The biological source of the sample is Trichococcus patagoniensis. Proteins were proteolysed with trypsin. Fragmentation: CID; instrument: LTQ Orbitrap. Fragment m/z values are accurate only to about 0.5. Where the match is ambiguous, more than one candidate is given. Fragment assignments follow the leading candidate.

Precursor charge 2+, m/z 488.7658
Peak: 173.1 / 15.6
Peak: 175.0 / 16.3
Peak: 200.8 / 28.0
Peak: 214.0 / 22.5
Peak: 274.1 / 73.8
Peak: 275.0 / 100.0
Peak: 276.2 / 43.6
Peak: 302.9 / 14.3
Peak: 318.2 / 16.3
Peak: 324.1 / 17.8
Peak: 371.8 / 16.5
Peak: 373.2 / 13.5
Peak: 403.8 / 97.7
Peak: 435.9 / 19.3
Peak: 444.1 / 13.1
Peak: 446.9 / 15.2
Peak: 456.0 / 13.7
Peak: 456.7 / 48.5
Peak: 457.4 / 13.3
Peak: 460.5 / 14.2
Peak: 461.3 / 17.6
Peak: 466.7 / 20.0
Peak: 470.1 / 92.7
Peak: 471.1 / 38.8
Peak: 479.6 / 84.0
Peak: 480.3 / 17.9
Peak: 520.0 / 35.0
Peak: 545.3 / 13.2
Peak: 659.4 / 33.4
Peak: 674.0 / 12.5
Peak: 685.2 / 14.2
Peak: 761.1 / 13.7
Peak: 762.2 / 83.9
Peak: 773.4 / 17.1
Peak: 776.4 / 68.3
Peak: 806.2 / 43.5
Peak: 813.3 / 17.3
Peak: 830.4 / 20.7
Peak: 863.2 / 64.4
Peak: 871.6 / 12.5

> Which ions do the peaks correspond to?
302.9	y3 +VGQ
456.7	y5 +PG
776.4	y7 +YR
200.8	b2 +SI
520.0	b4 +YR
773.4	b7 +PGV
830.4	b8 +G
813.3	b8-NH3
173.1	a2
479.6	precursor-H2O^2

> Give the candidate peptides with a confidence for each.
1. SIYRPGVGQ (confidence 90%)

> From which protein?
NADH:ubiquinone reductase (non-electrogenic) (C8U37_11119, A0A2T5IJB6), residues 614 to 622.

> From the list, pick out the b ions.
b2, b4, b7 and b8.